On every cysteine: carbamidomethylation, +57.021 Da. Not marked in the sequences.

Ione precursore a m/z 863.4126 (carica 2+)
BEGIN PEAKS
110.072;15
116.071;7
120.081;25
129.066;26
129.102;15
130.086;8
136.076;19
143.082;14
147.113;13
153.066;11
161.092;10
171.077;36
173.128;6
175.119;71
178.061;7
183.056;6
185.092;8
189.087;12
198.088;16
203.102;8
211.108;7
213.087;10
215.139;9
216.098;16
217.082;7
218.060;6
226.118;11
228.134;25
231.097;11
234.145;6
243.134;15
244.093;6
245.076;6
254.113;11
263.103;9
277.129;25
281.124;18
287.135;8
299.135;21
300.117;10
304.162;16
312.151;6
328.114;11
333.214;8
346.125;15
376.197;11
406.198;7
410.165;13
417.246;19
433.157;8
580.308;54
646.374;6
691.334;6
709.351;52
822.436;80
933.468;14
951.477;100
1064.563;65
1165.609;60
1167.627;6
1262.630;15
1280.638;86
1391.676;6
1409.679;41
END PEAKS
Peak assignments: 175.119: y1 +R, 304.162: y2 +E, 417.246: y3 +L, 580.308: y4 +Y, 709.351: y5 +E, 822.436: y6 +I, 951.477: y7 +E, 1064.563: y8 +L, 1165.609: y9 +T, 1280.638: y10 +D, 1409.679: y11 +E, 129.066: b2 +GA, 216.098: b3 +S, 287.135: y2-17, 691.334: y5-18, 933.468: y7-18, 1262.630: y10-18, 1391.676: y11-18, 198.088: b3-18, 299.135: b4-18, 161.092: int(ST-28), 171.077: int(ST-18), 189.087: int(ST), 203.102: int(TE-28), 213.087: int(TE-18), 215.139: int(TL), 217.082: int(DT), 231.097: int(TE), 243.134: int(LE), 245.076: int(ED), 328.114: int(TED-18), 346.125: int(TED), 406.198: int(IEY), 433.157: int(STED), 136.076: immonium Y
Call: GASTEDTLEIEYLER
Match confidence: high, 99%
Mods: none | Formula: C73H116N18O30 | Precursor mass error: +0.1 ppm | Cleavages seen: 13 of 14 | Residues whose order the peaks leave open: G1-A2

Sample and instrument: Species listed for the study: Spodoptera frugiperda and Trichoplusia ni. Digestion of the proteins employed trypsin. Fragment m/z values are singly charged equivalents where a charge could be assigned, and as recorded otherwise.